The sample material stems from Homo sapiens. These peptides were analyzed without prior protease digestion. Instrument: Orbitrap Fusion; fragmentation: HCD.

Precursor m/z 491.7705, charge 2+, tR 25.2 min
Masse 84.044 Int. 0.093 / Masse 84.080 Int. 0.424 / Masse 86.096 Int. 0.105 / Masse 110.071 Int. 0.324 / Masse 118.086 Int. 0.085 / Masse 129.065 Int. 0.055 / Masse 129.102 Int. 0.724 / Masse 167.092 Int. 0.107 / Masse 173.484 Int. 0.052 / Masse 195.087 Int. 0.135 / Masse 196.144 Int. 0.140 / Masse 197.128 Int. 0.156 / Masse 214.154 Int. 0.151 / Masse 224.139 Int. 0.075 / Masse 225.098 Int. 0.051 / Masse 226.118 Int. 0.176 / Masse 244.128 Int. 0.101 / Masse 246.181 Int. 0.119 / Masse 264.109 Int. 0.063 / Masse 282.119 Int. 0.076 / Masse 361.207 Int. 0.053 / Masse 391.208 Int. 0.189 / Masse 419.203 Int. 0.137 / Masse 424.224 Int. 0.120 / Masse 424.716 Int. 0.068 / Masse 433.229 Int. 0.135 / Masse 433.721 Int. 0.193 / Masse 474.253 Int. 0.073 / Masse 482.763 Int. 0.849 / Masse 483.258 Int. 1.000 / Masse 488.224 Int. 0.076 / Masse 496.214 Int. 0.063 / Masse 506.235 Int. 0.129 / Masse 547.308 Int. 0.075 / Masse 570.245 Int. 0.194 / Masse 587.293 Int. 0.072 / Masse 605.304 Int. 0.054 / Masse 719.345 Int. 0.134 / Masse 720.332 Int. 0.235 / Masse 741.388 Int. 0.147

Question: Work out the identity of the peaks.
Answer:
m/z 118.086: y1
m/z 246.181: y2
m/z 361.207: y3
m/z 547.308: y5
m/z 741.388: y7
m/z 433.229: b8++
m/z 224.139: b2-H2O
m/z 419.203: b4-NH3
m/z 506.235: b5-NH3
m/z 605.304: b6-NH3
m/z 719.345: b7-H2O
m/z 720.332: b7-NH3
m/z 424.224: b8-H2O++
m/z 424.716: b8-NH3++
m/z 214.154: a2
m/z 482.763: parent-H2O++
m/z 483.258: parent-NH3++
m/z 167.092: int. GH-CO
m/z 195.087: int. GH
m/z 225.098: int. HS
m/z 244.128: int. DK
m/z 264.109: int. GHS-H2O
m/z 282.119: int. GHS
m/z 84.044: Q-NH3 immonium
m/z 84.080: K-NH3 immonium
m/z 86.096: L/I immonium
m/z 110.071: H immonium

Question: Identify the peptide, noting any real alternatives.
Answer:
#1 QLGHSVDKV, secure

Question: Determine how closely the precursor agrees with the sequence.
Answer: Using the theoretical m/z of 491.7694, one obtains an error of +2.1 ppm.